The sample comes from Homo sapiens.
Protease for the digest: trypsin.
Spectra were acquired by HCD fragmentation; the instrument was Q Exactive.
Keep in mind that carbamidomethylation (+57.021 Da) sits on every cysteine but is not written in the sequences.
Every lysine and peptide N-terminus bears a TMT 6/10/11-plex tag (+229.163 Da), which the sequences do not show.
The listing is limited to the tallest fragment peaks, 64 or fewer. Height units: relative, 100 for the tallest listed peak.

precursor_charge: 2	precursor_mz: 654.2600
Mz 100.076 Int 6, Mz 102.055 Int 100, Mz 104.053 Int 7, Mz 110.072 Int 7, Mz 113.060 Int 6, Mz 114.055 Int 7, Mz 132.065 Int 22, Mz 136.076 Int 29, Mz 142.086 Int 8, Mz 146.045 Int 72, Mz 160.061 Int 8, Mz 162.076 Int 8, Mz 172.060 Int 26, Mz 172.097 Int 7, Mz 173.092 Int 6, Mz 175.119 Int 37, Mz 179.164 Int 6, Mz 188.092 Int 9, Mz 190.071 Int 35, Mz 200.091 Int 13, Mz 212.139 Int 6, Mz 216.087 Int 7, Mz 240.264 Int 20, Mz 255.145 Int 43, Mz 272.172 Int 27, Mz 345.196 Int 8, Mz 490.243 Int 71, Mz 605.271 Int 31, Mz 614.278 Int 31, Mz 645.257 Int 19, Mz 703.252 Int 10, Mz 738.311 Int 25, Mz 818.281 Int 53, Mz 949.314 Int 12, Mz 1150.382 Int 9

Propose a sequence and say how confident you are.
DY(ph)DDMSPR, 99%

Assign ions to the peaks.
[(104.053, "immonium M"), (136.076, "immonium Y"), (175.119, "y1"), (255.145, "y2-17"), (272.172, "y2"), (345.196, "b1"), (490.243, "y4"), (605.271, "y5"), (645.257, "parent-18^2"), (703.252, "b3"), (818.281, "b4"), (949.314, "b5")]

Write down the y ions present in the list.
y1, y2, y4 and y5.